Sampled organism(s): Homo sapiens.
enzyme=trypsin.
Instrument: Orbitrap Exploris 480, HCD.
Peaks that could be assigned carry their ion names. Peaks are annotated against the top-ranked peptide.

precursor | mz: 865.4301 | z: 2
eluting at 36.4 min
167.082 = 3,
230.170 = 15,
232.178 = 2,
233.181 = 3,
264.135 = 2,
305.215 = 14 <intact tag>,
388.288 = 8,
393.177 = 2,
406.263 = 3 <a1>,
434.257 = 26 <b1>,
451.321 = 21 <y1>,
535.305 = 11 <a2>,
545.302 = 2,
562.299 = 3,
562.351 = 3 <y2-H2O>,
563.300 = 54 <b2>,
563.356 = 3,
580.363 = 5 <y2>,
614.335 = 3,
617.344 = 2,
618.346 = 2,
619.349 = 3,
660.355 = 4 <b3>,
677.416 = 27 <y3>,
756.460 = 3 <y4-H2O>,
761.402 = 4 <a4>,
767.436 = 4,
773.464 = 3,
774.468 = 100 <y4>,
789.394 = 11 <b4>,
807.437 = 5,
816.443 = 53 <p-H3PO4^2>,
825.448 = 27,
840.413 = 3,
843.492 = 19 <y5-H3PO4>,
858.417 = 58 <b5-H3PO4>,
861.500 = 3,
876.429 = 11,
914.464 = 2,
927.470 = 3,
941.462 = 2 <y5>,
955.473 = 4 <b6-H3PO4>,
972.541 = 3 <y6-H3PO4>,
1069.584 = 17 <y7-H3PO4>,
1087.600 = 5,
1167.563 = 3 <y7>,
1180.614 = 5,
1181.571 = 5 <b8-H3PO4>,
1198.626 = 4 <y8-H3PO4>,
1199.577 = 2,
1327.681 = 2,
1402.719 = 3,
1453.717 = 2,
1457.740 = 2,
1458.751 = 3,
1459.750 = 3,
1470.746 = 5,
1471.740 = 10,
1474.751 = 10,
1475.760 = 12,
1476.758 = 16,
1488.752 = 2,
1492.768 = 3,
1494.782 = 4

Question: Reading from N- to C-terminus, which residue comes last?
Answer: That is lysine (K).

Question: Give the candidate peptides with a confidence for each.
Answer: [+304.2071]-EEPES[+79.9663]PPEK[+304.2071], 99%

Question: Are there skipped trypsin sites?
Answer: Missed sites: 0.

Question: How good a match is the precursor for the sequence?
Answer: The expected m/z is 865.4307, making the error -0.7 ppm.

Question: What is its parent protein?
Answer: Nuclear ubiquitous casein and cyclin-dependent kinase substrate 1 (NUCKS1, Q9H1E3), residues 210 to 218.

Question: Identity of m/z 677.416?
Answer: Assignment for m/z 677.416: y3, i.e. the last 3 residues (PEK), charge 1+.